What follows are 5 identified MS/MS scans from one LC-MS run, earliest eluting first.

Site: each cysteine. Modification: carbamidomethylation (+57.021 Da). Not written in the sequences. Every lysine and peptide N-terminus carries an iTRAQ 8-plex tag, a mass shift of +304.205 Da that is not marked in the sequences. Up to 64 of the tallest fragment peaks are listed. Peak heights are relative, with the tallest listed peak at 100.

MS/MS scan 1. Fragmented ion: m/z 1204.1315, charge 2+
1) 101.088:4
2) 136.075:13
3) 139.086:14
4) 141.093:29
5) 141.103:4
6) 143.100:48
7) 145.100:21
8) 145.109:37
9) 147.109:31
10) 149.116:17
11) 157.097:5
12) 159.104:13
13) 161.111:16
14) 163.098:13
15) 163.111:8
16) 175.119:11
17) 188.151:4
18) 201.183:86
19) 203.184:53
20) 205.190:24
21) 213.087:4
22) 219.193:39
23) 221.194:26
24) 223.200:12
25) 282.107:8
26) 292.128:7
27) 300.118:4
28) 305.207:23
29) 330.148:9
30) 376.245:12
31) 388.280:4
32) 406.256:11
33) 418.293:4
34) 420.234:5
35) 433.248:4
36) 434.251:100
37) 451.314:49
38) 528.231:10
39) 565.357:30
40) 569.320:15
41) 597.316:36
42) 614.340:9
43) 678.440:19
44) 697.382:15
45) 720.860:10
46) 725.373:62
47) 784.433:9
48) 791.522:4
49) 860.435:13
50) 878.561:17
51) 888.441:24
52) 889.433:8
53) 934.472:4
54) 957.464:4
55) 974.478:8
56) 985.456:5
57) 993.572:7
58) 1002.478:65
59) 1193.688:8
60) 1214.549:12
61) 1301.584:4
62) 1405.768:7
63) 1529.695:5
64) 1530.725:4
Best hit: EYQYNPDSLN[+0.9840]SLLNK, confident, 99%
Bond coverage: 13 of 14 | From protein: Acetate kinase (ackA, B0JMT8) | Residues the ladder does not order: P6-D7
Fragment annotation:
1) 101.088:4 = unknown
2) 136.075:13 = immonium Y
3) 139.086:14 = unknown
4) 141.093:29 = unknown
5) 141.103:4 = unknown
6) 143.100:48 = unknown
7) 145.100:21 = unknown
8) 145.109:37 = unknown
9) 147.109:31 = unknown
10) 149.116:17 = unknown
11) 157.097:5 = unknown
12) 159.104:13 = unknown
13) 161.111:16 = unknown
14) 163.098:13 = unknown
15) 163.111:8 = unknown
16) 175.119:11 = unknown
17) 188.151:4 = unknown
18) 201.183:86 = unknown
19) 203.184:53 = unknown
20) 205.190:24 = unknown
21) 213.087:4 = int PD
22) 219.193:39 = unknown
23) 221.194:26 = unknown
24) 223.200:12 = unknown
25) 282.107:8 = int PDS-H2O
26) 292.128:7 = int YQ
27) 300.118:4 = int PDS
28) 305.207:23 = unknown
29) 330.148:9 = unknown
30) 376.245:12 = unknown
31) 388.280:4 = unknown
32) 406.256:11 = a1
33) 418.293:4 = unknown
34) 420.234:5 = unknown
35) 433.248:4 = unknown
36) 434.251:100 = b1
37) 451.314:49 = y1
38) 528.231:10 = unknown
39) 565.357:30 = y2
40) 569.320:15 = a2
41) 597.316:36 = b2
42) 614.340:9 = unknown
43) 678.440:19 = y3
44) 697.382:15 = a3
45) 720.860:10 = unknown
46) 725.373:62 = b3
47) 784.433:9 = unknown
48) 791.522:4 = y4
49) 860.435:13 = a4
50) 878.561:17 = y5
51) 888.441:24 = b4
52) 889.433:8 = unknown
53) 934.472:4 = unknown
54) 957.464:4 = unknown
55) 974.478:8 = a5
56) 985.456:5 = b5-NH3
57) 993.572:7 = y6
58) 1002.478:65 = b5
59) 1193.688:8 = y8
60) 1214.549:12 = b7
61) 1301.584:4 = b8
62) 1405.768:7 = y10
63) 1529.695:5 = b10
64) 1530.725:4 = unknown

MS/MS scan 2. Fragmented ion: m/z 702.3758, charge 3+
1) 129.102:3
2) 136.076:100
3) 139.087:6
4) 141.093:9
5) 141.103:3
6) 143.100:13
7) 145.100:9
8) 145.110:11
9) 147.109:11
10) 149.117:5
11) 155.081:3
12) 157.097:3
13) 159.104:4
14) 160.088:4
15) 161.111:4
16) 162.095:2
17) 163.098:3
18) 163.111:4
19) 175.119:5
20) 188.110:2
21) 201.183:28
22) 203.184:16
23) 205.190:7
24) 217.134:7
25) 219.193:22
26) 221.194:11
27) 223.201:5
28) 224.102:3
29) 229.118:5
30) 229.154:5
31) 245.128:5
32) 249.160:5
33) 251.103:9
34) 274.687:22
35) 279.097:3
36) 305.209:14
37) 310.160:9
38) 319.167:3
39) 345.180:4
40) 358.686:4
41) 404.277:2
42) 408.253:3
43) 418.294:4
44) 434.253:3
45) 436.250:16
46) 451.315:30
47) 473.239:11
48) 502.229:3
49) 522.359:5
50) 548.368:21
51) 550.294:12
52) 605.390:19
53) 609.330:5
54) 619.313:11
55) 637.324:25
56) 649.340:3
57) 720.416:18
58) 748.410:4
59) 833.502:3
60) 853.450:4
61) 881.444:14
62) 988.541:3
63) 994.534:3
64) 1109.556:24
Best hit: MNSPFLDYLN[+0.9840]GPK, probable, 90%
Bond coverage: 11 of 12 | From protein: Methionine synthase (metH, B0JFV5) | Residues the ladder does not order: P4-F5
Fragment annotation:
1) 129.102:3 = unknown
2) 136.076:100 = immonium Y
3) 139.087:6 = unknown
4) 141.093:9 = unknown
5) 141.103:3 = unknown
6) 143.100:13 = unknown
7) 145.100:9 = unknown
8) 145.110:11 = unknown
9) 147.109:11 = unknown
10) 149.117:5 = unknown
11) 155.081:3 = int GP
12) 157.097:3 = unknown
13) 159.104:4 = unknown
14) 160.088:4 = unknown
15) 161.111:4 = unknown
16) 162.095:2 = unknown
17) 163.098:3 = unknown
18) 163.111:4 = unknown
19) 175.119:5 = unknown
20) 188.110:2 = unknown
21) 201.183:28 = unknown
22) 203.184:16 = unknown
23) 205.190:7 = unknown
24) 217.134:7 = int PF-CO
25) 219.193:22 = unknown
26) 221.194:11 = unknown
27) 223.201:5 = unknown
28) 224.102:3 = unknown
29) 229.118:5 = int LD
30) 229.154:5 = unknown
31) 245.128:5 = int PF
32) 249.160:5 = unknown
33) 251.103:9 = int DY-CO
34) 274.687:22 = y2^2+
35) 279.097:3 = int DY
36) 305.209:14 = whole tag
37) 310.160:9 = unknown
38) 319.167:3 = unknown
39) 345.180:4 = unknown
40) 358.686:4 = unknown
41) 404.277:2 = unknown
42) 408.253:3 = a1
43) 418.294:4 = unknown
44) 434.253:3 = unknown
45) 436.250:16 = b1
46) 451.315:30 = y1
47) 473.239:11 = int PFLD
48) 502.229:3 = unknown
49) 522.359:5 = unknown
50) 548.368:21 = y2
51) 550.294:12 = b2
52) 605.390:19 = y3
53) 609.330:5 = a3
54) 619.313:11 = b3-H2O
55) 637.324:25 = b3
56) 649.340:3 = unknown
57) 720.416:18 = y4
58) 748.410:4 = unknown
59) 833.502:3 = y5
60) 853.450:4 = a5
61) 881.444:14 = b5
62) 988.541:3 = unknown
63) 994.534:3 = b6
64) 1109.556:24 = b7

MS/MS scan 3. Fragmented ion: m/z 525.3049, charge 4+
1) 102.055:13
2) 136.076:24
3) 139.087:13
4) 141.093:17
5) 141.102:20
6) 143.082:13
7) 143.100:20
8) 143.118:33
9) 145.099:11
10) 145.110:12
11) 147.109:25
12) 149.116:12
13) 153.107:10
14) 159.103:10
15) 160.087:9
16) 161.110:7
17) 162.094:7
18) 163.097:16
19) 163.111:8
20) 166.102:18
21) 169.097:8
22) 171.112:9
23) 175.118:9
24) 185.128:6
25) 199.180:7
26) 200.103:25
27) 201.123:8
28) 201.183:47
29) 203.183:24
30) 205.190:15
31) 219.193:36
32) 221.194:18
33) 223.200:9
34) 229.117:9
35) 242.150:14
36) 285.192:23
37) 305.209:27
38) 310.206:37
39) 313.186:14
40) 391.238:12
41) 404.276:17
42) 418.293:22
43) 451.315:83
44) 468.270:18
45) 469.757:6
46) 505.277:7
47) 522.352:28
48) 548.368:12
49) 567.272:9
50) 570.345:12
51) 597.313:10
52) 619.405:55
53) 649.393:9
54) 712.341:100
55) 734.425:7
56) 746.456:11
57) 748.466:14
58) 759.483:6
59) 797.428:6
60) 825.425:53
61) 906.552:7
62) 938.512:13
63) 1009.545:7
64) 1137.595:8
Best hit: YEDLIAAGIIDPAK picked at isotope +1, confident, 99%
Bond coverage: 11 of 13 | From protein: Chaperonin GroEL (groEL2, B0JMZ9) | Residues the ladder does not order: A7-G8
Fragment annotation:
1) 102.055:13 = immonium E
2) 136.076:24 = immonium Y
3) 139.087:13 = unknown
4) 141.093:17 = unknown
5) 141.102:20 = unknown
6) 143.082:13 = unknown
7) 143.100:20 = unknown
8) 143.118:33 = unknown
9) 145.099:11 = unknown
10) 145.110:12 = unknown
11) 147.109:25 = unknown
12) 149.116:12 = unknown
13) 153.107:10 = unknown
14) 159.103:10 = unknown
15) 160.087:9 = unknown
16) 161.110:7 = unknown
17) 162.094:7 = unknown
18) 163.097:16 = unknown
19) 163.111:8 = unknown
20) 166.102:18 = unknown
21) 169.097:8 = unknown
22) 171.112:9 = unknown
23) 175.118:9 = unknown
24) 185.128:6 = unknown
25) 199.180:7 = unknown
26) 200.103:25 = int AAG
27) 201.123:8 = unknown
28) 201.183:47 = unknown
29) 203.183:24 = unknown
30) 205.190:15 = unknown
31) 219.193:36 = unknown
32) 221.194:18 = unknown
33) 223.200:9 = unknown
34) 229.117:9 = unknown
35) 242.150:14 = int AGI
36) 285.192:23 = unknown
37) 305.209:27 = whole tag
38) 310.206:37 = y3^2+
39) 313.186:14 = int IAAG
40) 391.238:12 = unknown
41) 404.276:17 = unknown
42) 418.293:22 = unknown
43) 451.315:83 = y1
44) 468.270:18 = b1
45) 469.757:6 = unknown
46) 505.277:7 = unknown
47) 522.352:28 = y2
48) 548.368:12 = unknown
49) 567.272:9 = unknown
50) 570.345:12 = unknown
51) 597.313:10 = b2
52) 619.405:55 = y3
53) 649.393:9 = unknown
54) 712.341:100 = b3
55) 734.425:7 = y4
56) 746.456:11 = unknown
57) 748.466:14 = unknown
58) 759.483:6 = unknown
59) 797.428:6 = a4
60) 825.425:53 = b4
61) 906.552:7 = unknown
62) 938.512:13 = b5
63) 1009.545:7 = b6
64) 1137.595:8 = b8

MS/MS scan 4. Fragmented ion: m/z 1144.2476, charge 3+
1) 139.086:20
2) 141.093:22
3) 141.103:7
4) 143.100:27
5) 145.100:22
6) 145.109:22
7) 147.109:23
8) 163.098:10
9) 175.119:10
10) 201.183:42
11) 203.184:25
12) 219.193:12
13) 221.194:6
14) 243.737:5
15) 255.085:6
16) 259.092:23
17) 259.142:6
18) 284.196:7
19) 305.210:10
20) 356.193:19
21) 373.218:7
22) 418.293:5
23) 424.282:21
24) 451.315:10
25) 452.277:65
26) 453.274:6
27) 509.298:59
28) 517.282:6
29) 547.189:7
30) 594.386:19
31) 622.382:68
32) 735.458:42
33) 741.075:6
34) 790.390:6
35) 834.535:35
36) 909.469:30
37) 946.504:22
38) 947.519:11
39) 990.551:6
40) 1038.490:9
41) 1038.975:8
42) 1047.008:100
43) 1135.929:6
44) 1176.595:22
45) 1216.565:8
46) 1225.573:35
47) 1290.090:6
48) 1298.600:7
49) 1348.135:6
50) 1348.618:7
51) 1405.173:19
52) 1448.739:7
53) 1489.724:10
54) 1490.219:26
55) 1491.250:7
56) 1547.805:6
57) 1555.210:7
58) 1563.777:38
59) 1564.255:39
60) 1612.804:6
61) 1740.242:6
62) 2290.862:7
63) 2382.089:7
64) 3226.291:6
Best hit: FGIIVFPGSN[+0.9840]CDRDVATVTEGIFQQPTR picked at isotope +1, probable, 90%
Bond coverage: 11 of 27 | From protein: Phosphoribosylformylglycinamidine synthase subunit PurQ (purL, B0JI16) | Residues the ladder does not order: F6-N10, C11-D12, R13-V18, T19-E20, G21-Q25, P26-T27
Fragment annotation:
1) 139.086:20 = unknown
2) 141.093:22 = unknown
3) 141.103:7 = unknown
4) 143.100:27 = unknown
5) 145.100:22 = unknown
6) 145.109:22 = unknown
7) 147.109:23 = unknown
8) 163.098:10 = unknown
9) 175.119:10 = y1
10) 201.183:42 = unknown
11) 203.184:25 = unknown
12) 219.193:12 = unknown
13) 221.194:6 = unknown
14) 243.737:5 = unknown
15) 255.085:6 = unknown
16) 259.092:23 = unknown
17) 259.142:6 = y2-NH3
18) 284.196:7 = int GII
19) 305.210:10 = whole tag
20) 356.193:19 = y3-NH3
21) 373.218:7 = y3
22) 418.293:5 = unknown
23) 424.282:21 = a1
24) 451.315:10 = unknown
25) 452.277:65 = b1
26) 453.274:6 = unknown
27) 509.298:59 = b2
28) 517.282:6 = unknown
29) 547.189:7 = int N[+0.9840]CDR
30) 594.386:19 = a3
31) 622.382:68 = b3
32) 735.458:42 = b4
33) 741.075:6 = unknown
34) 790.390:6 = unknown
35) 834.535:35 = b5
36) 909.469:30 = y16^2+
37) 946.504:22 = y8
38) 947.519:11 = unknown
39) 990.551:6 = unknown
40) 1038.490:9 = y18-NH3^2+
41) 1038.975:8 = unknown
42) 1047.008:100 = y18^2+
43) 1135.929:6 = unknown
44) 1176.595:22 = y10
45) 1216.565:8 = y22-NH3^2+
46) 1225.573:35 = unknown
47) 1290.090:6 = y23-NH3^2+
48) 1298.600:7 = y23^2+
49) 1348.135:6 = y24^2+
50) 1348.618:7 = unknown
51) 1405.173:19 = unknown
52) 1448.739:7 = unknown
53) 1489.724:10 = y27^2+
54) 1490.219:26 = y27^2+ 13C
55) 1491.250:7 = unknown
56) 1547.805:6 = unknown
57) 1555.210:7 = unknown
58) 1563.777:38 = unknown
59) 1564.255:39 = unknown
60) 1612.804:6 = b12
61) 1740.242:6 = unknown
62) 2290.862:7 = unknown
63) 2382.089:7 = unknown
64) 3226.291:6 = unknown

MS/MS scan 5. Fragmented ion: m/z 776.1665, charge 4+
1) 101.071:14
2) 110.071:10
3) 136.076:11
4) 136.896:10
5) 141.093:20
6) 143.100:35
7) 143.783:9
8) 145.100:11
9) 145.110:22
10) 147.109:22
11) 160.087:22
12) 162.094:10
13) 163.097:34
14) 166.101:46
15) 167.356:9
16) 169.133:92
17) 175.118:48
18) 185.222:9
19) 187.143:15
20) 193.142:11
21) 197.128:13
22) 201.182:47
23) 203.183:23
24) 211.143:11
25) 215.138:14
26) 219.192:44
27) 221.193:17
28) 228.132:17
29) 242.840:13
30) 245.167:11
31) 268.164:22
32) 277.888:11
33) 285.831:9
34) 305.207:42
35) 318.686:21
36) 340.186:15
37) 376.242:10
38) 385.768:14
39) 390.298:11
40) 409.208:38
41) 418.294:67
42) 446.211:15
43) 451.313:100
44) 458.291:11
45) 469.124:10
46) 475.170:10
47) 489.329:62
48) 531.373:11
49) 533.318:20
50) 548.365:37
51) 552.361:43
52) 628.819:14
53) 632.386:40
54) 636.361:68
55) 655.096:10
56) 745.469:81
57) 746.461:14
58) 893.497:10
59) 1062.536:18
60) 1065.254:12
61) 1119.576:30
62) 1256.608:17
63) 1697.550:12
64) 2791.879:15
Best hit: IAM[+15.9949]PVASVTIVELAEHGPLFQVMGDR picked at isotope +1, probable, 90%
Bond coverage: 7 of 25 | From protein: phosphoglycerate mutase (2,3-diphosphoglycerate-dependent) (MAE_13360, B0JTX0) | Residues the ladder does not order: P4-E15, P18-D25
Fragment annotation:
1) 101.071:14 = immonium Q
2) 110.071:10 = immonium H
3) 136.076:11 = unknown
4) 136.896:10 = unknown
5) 141.093:20 = unknown
6) 143.100:35 = unknown
7) 143.783:9 = unknown
8) 145.100:11 = unknown
9) 145.110:22 = unknown
10) 147.109:22 = unknown
11) 160.087:22 = unknown
12) 162.094:10 = unknown
13) 163.097:34 = unknown
14) 166.101:46 = unknown
15) 167.356:9 = unknown
16) 169.133:92 = unknown
17) 175.118:48 = y1
18) 185.222:9 = unknown
19) 187.143:15 = unknown
20) 193.142:11 = unknown
21) 197.128:13 = unknown
22) 201.182:47 = unknown
23) 203.183:23 = unknown
24) 211.143:11 = unknown
25) 215.138:14 = unknown
26) 219.192:44 = unknown
27) 221.193:17 = unknown
28) 228.132:17 = unknown
29) 242.840:13 = unknown
30) 245.167:11 = unknown
31) 268.164:22 = int PVA
32) 277.888:11 = unknown
33) 285.831:9 = unknown
34) 305.207:42 = unknown
35) 318.686:21 = unknown
36) 340.186:15 = unknown
37) 376.242:10 = unknown
38) 385.768:14 = unknown
39) 390.298:11 = a1
40) 409.208:38 = unknown
41) 418.294:67 = b1
42) 446.211:15 = unknown
43) 451.313:100 = unknown
44) 458.291:11 = unknown
45) 469.124:10 = unknown
46) 475.170:10 = unknown
47) 489.329:62 = b2
48) 531.373:11 = unknown
49) 533.318:20 = unknown
50) 548.365:37 = unknown
51) 552.361:43 = unknown
52) 628.819:14 = y11^2+
53) 632.386:40 = unknown
54) 636.361:68 = b3
55) 655.096:10 = unknown
56) 745.469:81 = unknown
57) 746.461:14 = unknown
58) 893.497:10 = unknown
59) 1062.536:18 = y9
60) 1065.254:12 = unknown
61) 1119.576:30 = y10
62) 1256.608:17 = y11
63) 1697.550:12 = unknown
64) 2791.879:15 = unknown

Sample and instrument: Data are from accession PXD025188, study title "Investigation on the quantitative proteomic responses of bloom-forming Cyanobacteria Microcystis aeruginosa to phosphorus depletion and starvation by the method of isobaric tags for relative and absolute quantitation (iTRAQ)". The sample material stems from Microcystis aeruginosa. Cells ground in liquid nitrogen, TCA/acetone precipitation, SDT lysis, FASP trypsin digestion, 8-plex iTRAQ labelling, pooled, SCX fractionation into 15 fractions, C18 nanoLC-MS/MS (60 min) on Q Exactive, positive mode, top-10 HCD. The sample: strain: FACHB-905; material: cells; medium: BG-11 with varied phosphorus; time: 7 days; mixed conditions: phosphorus 5.4 mg/L (2 replicates), 0.054 mg/L (3 replicates), 0 mg/L (3 replicates); fraction: SCX fraction 5. The peptides result from digestion with trypsin. Tandem mass spectra were obtained on Q Exactive HF by means of HCD fragmentation.